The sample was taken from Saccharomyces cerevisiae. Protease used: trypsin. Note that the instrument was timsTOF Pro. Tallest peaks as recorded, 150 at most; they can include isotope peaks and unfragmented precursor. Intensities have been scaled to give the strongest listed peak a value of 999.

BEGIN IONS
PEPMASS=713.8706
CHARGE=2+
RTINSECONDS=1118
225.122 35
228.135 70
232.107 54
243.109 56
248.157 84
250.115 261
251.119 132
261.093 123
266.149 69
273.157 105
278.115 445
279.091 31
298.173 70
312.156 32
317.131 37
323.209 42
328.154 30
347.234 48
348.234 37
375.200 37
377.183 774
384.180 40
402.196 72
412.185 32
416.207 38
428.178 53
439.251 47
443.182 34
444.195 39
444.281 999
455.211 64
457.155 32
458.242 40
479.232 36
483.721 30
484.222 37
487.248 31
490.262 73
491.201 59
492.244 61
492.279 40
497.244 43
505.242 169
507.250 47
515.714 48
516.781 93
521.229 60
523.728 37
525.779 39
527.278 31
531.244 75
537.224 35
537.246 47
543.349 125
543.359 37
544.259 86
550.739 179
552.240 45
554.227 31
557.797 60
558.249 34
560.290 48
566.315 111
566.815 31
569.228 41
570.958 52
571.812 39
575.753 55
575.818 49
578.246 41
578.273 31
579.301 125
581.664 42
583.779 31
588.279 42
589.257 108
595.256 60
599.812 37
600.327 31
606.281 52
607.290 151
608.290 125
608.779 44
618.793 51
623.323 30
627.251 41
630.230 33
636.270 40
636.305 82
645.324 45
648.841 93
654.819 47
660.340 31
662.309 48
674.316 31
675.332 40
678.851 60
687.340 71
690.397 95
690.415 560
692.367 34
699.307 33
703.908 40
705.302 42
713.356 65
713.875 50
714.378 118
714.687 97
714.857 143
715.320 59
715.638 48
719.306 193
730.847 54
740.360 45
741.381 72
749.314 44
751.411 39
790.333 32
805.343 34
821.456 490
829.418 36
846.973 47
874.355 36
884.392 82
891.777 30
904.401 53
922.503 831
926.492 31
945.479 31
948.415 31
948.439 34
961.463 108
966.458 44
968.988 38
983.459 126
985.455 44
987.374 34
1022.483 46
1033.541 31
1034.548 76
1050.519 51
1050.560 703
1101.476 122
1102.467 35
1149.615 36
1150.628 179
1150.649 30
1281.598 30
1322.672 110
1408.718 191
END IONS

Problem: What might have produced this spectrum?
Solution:
- NYVQTMFVPVTK, 0.99

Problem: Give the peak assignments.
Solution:
228.14  int VQ
248.16  y2
250.12  a2
278.12  b2
298.17  int PVT
347.23  y3
377.18  b3
444.28  y4
479.23  int TMFV
492.24  int YVQT
505.24  b4
516.78  y9-H2O++
525.78  y9++
543.35  y5
566.32  y10-H2O++
566.82  y10-H2O++ M+1
588.28  b5-H2O
589.26  b5-NH3
606.28  b5
690.42  y6
713.88  parent++
719.31  b6-H2O
821.46  y7
884.39  b7
922.50  y8
983.46  b8
1033.54  y9-NH3
1050.56  y9
1149.62  y10

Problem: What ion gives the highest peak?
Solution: Assignment for m/z 444.281: y4, i.e. the last 4 residues (PVTK), charge 1+.

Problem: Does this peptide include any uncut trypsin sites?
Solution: No site was missed.

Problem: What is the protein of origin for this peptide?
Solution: ERAD-associated E3 ubiquitin-protein ligase DOA10 (SSM4, P40318), residues 904 to 915.

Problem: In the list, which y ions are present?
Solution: y2, y3, y4, y5, y6, y7, y8, y9 and y10.